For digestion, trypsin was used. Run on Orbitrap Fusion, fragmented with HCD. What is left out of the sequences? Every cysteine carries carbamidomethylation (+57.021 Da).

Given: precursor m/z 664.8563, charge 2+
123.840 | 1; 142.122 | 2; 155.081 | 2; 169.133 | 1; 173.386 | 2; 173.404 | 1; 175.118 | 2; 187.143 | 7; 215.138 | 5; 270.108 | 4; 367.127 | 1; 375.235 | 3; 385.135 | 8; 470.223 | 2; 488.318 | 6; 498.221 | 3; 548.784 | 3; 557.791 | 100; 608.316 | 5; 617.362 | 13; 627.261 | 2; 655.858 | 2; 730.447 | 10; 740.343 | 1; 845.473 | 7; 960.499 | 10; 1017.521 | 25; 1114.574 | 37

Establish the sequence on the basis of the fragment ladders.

The neutral mass is 1327.698 Da for the 2+ precursor at m/z 664.8563.

From the C-terminus, the y series, with water plus one proton (19.018) as its origin:
y1 175.118: +156.100 = R
y3 375.235: +200.117 = maybe L/I + S, or T + V; order not shown
y4 488.318: +113.083 = L/I
y5 617.362: +129.044 = E
y6 730.447: +113.085 = L/I
y7 845.473: +115.026 = D
y8 960.499: +115.026 = D
y9 1017.521: +57.022 = G
y10 1114.574: +97.053 = P
Delta (MH+ - last y): 214.13 = maybe L/I + T; order not shown

Sequence with mass gaps: [214.13 Da]PGDDLEL[200.117 Da]R. Read L as L or I.

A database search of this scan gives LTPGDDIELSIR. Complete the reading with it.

214.13: LT, 214.132 by calculation
200.117: SI, 200.116 by calculation
The whole peptide comes to 1327.698 Da, against 1327.698 measured.

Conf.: 99%
Fragment matches:
mz,ion
155.081,int(PG)
175.118,y1
187.143,a2
215.138,b2
270.108,int(PGD)
375.235,y3
385.135,int(PGDD)
488.318,y4
498.221,int(PGDDI)
548.784,y10-H2O^2
557.791,y10^2
608.316,y11^2
617.362,y5
627.261,int(PGDDIE)
655.858,parent-H2O^2
730.447,y6
845.473,y7
960.499,y8
1017.521,y9
1114.574,y10